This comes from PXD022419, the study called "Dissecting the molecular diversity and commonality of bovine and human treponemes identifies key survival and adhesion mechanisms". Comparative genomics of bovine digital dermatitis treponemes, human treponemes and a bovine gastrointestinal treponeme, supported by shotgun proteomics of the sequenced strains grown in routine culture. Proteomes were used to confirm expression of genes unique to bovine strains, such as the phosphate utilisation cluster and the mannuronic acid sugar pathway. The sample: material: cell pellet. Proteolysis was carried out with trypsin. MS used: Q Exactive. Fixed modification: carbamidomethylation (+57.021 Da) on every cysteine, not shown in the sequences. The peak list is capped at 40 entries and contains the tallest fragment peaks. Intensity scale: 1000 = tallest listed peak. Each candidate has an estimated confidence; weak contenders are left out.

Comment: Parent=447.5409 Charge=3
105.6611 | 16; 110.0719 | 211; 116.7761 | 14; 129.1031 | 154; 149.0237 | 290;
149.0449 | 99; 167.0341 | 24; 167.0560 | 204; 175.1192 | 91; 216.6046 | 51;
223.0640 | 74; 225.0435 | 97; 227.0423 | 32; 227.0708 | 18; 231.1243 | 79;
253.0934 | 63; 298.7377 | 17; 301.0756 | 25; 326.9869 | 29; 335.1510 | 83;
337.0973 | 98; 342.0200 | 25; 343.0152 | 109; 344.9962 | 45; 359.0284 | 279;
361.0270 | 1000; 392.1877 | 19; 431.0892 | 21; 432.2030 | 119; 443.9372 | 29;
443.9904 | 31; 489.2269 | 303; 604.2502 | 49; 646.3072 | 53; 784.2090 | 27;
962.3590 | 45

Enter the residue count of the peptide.
The peptide has 11 residues.

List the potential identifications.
{"IKHDQDDGPCR": "high, 99%"}

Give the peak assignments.
110.0719 (H immonium) | 175.1192 (y1) | 216.6046 (y3++) | 335.1510 (y2) | 432.2030 (y3) | 489.2269 (y4) | 604.2502 (y5) | 962.3590 (y8)

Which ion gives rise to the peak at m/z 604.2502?
The ion at m/z 604.2502 is y5, corresponding to the last 5 residues (DGPCR), charge 1+.